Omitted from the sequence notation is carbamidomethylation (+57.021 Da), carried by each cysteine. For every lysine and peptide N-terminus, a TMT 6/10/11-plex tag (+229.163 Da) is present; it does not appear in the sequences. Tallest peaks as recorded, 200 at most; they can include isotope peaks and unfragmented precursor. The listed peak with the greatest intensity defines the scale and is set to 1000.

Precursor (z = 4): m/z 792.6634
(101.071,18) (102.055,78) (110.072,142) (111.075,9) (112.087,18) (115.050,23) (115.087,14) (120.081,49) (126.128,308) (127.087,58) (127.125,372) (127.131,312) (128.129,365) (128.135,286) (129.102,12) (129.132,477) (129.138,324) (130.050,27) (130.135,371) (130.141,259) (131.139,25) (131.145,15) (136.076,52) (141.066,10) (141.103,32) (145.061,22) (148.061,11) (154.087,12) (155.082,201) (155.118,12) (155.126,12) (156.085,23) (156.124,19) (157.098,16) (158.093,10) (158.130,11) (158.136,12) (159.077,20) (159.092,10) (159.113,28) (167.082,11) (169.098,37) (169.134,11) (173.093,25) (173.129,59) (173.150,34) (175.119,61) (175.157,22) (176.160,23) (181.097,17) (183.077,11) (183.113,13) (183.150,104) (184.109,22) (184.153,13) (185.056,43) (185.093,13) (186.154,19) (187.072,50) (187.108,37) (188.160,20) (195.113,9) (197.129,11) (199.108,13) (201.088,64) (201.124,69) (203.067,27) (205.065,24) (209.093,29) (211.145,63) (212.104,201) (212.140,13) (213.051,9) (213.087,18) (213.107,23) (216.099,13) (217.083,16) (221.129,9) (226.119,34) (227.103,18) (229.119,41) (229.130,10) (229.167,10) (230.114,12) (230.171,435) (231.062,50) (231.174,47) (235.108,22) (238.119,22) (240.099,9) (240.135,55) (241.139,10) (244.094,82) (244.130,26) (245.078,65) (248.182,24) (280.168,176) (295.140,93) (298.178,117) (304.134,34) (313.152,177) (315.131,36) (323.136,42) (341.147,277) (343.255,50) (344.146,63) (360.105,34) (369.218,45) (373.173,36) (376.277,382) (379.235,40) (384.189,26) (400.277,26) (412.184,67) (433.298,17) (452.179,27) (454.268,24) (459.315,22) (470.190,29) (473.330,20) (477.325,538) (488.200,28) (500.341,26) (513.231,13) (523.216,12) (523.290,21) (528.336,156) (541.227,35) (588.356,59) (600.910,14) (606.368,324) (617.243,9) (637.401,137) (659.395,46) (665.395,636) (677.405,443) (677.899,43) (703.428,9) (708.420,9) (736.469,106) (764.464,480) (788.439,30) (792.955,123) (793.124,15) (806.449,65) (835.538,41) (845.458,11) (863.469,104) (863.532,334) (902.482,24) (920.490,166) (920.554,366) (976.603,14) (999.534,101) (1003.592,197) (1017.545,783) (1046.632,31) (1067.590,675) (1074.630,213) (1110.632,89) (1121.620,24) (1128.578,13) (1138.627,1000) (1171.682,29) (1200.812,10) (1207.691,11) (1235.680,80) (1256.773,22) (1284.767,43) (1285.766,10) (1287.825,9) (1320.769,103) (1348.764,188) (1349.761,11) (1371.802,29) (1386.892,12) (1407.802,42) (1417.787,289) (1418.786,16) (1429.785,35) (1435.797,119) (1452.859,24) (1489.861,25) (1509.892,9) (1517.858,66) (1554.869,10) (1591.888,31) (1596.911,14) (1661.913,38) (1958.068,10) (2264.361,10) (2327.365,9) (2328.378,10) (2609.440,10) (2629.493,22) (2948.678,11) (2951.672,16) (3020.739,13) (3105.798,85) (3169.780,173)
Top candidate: LGQHVVGM[+15.9949]APLSVGSLDDEPGGEAETK [secure, 99%]
Mods: oxidation on M8; Calculated monoisotopic mass: 3166.6222 Da; Precursor mass error: +0.7 ppm; Bonds covered: 21 of 26; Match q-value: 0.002
Peak annotations: 376.277 -> y1, 477.325 -> y2, 606.368 -> y3, 677.405 -> y4, 806.449 -> y5, 863.469 -> y6, 920.490 -> y7, 1017.545 -> y8, 343.255 -> b1, 400.277 -> b2, 528.336 -> b3, 665.395 -> b4, 764.464 -> b5, 863.532 -> b6, 920.554 -> b7, 1067.590 -> b8, 1138.627 -> b9, 1235.680 -> b10, 1348.764 -> b11, 1435.797 -> b12, 1591.888 -> b14, 459.315 -> y2-H2O, 588.356 -> y3-H2O, 659.395 -> y4-H2O, 788.439 -> y5-H2O, 845.458 -> y6-H2O, 902.482 -> y7-H2O, 999.534 -> y8-H2O, 1128.578 -> y9-H2O, 1003.592 -> b8-CH4SO, 1074.630 -> b9-CH4SO, 1171.682 -> b10-CH4SO, 1284.767 -> b11-CH4SO, 1371.802 -> b12-CH4SO, 1417.787 -> b12-H2O, 1958.068 -> b18-CH4SO, 500.341 -> a3, 637.401 -> a4, 736.469 -> a5, 835.538 -> a6, 1110.632 -> a9, 1207.691 -> a10, 1320.769 -> a11, 1407.802 -> a12, 115.050 -> internal-GG, 127.087 -> internal-PG-CO, 129.102 -> internal-VG-CO, 141.103 -> internal-AP-CO, 145.061 -> internal-GS, 155.082 -> internal-PG, 157.098 -> internal-VG, 159.077 -> internal-GE-CO, 159.113 -> internal-SV-CO, 169.098 -> internal-AP, 173.093 -> internal-EA-CO, 173.129 -> internal-LS-CO, 183.077 -> internal-EA-H2O, 183.113 -> internal-LS-H2O, 183.150 -> internal-PL-CO, 187.072 -> internal-GE, 187.108 -> internal-SV, 199.108 -> internal-EP-CO, 201.088 -> internal-EA, 201.124 -> internal-LS, 203.067 -> internal-DD-CO, 205.065 -> internal-GM[+15.9949], 209.093 -> internal-EP-H2O, 211.145 -> internal-PL, 212.104 -> internal-PGG, 217.083 -> internal-DE-CO, 226.119 -> internal-SVG-H2O, 227.103 -> internal-EP, 229.119 -> internal-LD, 231.062 -> internal-DD, 244.094 -> internal-GGE, 244.130 -> internal-SVG, 245.078 -> internal-DE, 280.168 -> internal-PLS-H2O, 298.178 -> internal-PLS, 304.134 -> internal-VGM[+15.9949], 315.131 -> internal-GGEA, 341.147 -> internal-EPGG, 344.146 -> internal-LDD, 360.105 -> internal-DDE, 369.218 -> internal-APLS, 373.173 -> internal-GSLD, 412.184 -> internal-PGGEA, 454.268 -> internal-PLSVG, 541.227 -> internal-PGGEAE, 101.071 -> Imm-Q, 102.055 -> Imm-E, 110.072 -> Imm-H, 230.171 -> intact tag, 126.128 -> reporter, 127.125 -> reporter, 127.131 -> reporter, 128.129 -> reporter, 128.135 -> reporter, 129.132 -> reporter, 129.138 -> reporter, 130.135 -> reporter, 130.141 -> reporter, 131.139 -> reporter, 131.145 -> reporter, 111.075 -> Imm-H iso1, 156.085 -> internal-PG iso1, 184.153 -> internal-PL-CO iso1, 231.174 -> intact tag iso1, 1285.766 -> b11-CH4SO iso1, 1349.761 -> b11 iso1, 1418.786 -> b12-H2O iso1

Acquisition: Sample source (organism): Homo sapiens. The sample: strain: iPSC line with NKX2-1 GFP and SFTPC tdTomato reporters; material: iPSC-derived alveolar epithelial type 2 cells; genotype: doxycycline-inducible KRAS G12D in AAVS1; extract: whole proteome; tmt mix: doxycycline vs vehicle. The proteins had been digested by trypsin. Mass spectrometer: Q Exactive HF-X. Charge deconvolution was applied to those fragments whose charge was readable.